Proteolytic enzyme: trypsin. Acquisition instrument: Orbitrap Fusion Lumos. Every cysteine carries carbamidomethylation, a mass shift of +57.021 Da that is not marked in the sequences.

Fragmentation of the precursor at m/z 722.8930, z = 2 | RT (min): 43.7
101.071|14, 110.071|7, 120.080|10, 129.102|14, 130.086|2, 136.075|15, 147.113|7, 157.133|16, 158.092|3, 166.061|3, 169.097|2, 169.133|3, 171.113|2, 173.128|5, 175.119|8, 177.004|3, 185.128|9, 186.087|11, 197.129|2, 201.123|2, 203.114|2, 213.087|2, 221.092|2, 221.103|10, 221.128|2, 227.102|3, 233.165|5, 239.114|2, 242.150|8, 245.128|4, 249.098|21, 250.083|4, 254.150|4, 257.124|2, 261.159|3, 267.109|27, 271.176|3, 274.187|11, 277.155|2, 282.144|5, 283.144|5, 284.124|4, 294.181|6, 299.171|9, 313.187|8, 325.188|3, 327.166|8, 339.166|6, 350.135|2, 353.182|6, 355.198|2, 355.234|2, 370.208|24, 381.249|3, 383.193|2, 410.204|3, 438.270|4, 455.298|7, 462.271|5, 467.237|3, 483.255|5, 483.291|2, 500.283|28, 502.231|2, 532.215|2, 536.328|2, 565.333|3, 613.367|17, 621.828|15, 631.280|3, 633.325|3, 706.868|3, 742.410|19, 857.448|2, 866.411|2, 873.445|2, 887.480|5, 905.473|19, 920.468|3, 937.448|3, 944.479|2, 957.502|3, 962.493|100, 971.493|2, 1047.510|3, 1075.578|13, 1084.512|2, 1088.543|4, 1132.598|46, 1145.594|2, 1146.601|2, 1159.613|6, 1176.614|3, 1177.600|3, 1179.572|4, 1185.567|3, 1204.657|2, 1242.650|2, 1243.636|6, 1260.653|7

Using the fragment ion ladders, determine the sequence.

From precursor m/z 722.8930 and charge 2+, the neutral mass comes to 1443.771 Da.

y-ion ladder, read starting at the C-terminus, from H2O plus a proton (19.018):
y1 175.119: +156.101 = R
y2 274.187: +99.068 = V
y4 500.283: +226.096 = a gap that may be E + P (this step gives no order)
y5 613.367: +113.084 = L/I
y6 742.410: +129.043 = E
y7 905.473: +163.063 = Y
y8 962.493: +57.020 = G
y9 1075.578: +113.085 = L/I
y10 1132.598: +57.020 = G
y11 1260.653: +128.055 = Q
MH+ - last y ion: 184.13 = a gap that may be A + L/I (this step gives no order)

The b series is read from the N-terminus and starts from a proton (1.007):
b2 185.128: +184.121 = a gap that may be A + L/I (this step gives no order)
b3 313.187: +128.059 = Q
b4 370.208: +57.021 = G
b5 483.291: +113.083 = L/I

Sequence with mass gaps: <gap 184.121>QGLGYEL<gap 226.096>VR. L is written for L/I.

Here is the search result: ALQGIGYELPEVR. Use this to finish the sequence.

AL accounts for the 184.121 gap (calc. 184.121).
PE accounts for the 226.096 gap (calc. 226.095).
The whole peptide comes to 1443.772 Da, against 1443.771 measured.

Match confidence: 99%
Peak identities:
mz,ion
101.071,Imm-Q
136.075,Imm-Y
157.133,a2
158.092,y1-NH3
171.113,int(GI)
175.119,y1
185.128,b2
186.087,int(QG)
221.092,int(GY)
227.102,int(PE)
242.150,int(LQ)
274.187,y2
299.171,int(LQG)
313.187,b3
350.135,int(GYE)
353.182,b4-NH3
370.208,b4
455.298,a5
483.255,y4-NH3
483.291,b5
500.283,y4
613.367,y5
621.828,y11-H2O++
742.410,y6
905.473,y7
944.479,y8-H2O
962.493,y8
1075.578,y9
1132.598,y10
1242.650,y11-H2O
1243.636,y11-NH3
1260.653,y11
Likely co-fragmented peptide: IFTFAEQM[+15.9949]PAFK/2 at m/z 723.36, with y1 147.113, b2 261.159, y2 294.181, y4 462.271, y7 866.411, y8 937.448, y9 1084.512, y10 1185.567